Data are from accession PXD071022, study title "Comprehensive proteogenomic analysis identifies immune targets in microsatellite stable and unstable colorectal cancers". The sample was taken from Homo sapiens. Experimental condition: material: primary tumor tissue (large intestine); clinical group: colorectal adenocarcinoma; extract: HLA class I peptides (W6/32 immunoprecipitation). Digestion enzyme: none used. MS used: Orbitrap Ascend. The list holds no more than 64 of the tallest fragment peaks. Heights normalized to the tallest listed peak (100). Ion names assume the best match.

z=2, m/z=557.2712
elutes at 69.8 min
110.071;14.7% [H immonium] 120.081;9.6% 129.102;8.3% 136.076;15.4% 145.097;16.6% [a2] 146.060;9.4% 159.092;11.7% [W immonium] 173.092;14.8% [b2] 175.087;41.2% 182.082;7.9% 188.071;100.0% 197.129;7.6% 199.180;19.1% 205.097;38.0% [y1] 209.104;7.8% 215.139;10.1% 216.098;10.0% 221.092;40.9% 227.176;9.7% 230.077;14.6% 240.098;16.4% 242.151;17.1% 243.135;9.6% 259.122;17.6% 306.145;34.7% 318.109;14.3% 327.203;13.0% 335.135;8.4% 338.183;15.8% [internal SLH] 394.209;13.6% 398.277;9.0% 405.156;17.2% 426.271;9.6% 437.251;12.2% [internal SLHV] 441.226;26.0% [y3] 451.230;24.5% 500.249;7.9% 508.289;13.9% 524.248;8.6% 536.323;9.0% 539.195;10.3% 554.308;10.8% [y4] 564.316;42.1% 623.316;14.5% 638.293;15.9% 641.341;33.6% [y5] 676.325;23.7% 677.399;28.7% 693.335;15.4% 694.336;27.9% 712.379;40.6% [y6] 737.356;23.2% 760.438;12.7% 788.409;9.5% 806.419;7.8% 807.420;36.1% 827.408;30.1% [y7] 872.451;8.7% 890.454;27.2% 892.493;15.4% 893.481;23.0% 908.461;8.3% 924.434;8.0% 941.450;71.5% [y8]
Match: ATNDASLHVW, probability 99%
Mods: none; Monoisotopic mass: 1112.5251 Da; Precursor error: +2.5 ppm; Bonds covered: 7 of 9; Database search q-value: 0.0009; Source protein: Integrator complex assembly factor WDR73 (WDR73, Q6P4I2); Taxon: Homo sapiens; Precursor neutral mass: 1112.528 Da